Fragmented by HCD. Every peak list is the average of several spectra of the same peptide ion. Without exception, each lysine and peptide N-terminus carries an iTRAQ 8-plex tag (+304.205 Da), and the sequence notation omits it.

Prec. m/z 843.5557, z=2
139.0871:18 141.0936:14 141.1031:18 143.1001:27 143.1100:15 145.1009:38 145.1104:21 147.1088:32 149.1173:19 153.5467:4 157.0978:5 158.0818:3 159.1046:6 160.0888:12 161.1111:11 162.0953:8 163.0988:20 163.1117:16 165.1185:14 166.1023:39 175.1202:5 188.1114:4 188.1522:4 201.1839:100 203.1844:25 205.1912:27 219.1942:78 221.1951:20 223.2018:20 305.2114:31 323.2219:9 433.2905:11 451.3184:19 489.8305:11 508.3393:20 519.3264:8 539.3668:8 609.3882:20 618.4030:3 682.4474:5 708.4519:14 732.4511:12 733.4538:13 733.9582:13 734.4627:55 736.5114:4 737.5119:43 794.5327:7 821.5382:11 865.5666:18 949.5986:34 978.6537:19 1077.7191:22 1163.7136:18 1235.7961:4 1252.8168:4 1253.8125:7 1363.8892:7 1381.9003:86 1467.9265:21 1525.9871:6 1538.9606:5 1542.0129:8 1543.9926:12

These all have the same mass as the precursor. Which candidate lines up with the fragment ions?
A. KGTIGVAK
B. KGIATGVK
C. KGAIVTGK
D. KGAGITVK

KGAIVTGK (C). The counts of b and y ions that match are 6 for A, 9 for B, 15 for C and 8 for D.

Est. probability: 99%
Peak annotations: [(451.3184, "y1+"), (508.3393, "y2+"), (609.3882, "y3+"), (708.4519, "y4+"), (821.5382, "y5+"), (949.5986, "y7+"), (737.5119, "b1+"), (794.5327, "b2+"), (865.5666, "b3+"), (978.6537, "b4+"), (489.8305, "b4++"), (1077.7191, "b5+"), (539.3668, "b5++"), (1235.7961, "b7+"), (618.4030, "b7++"), (305.2114, "intact tag")]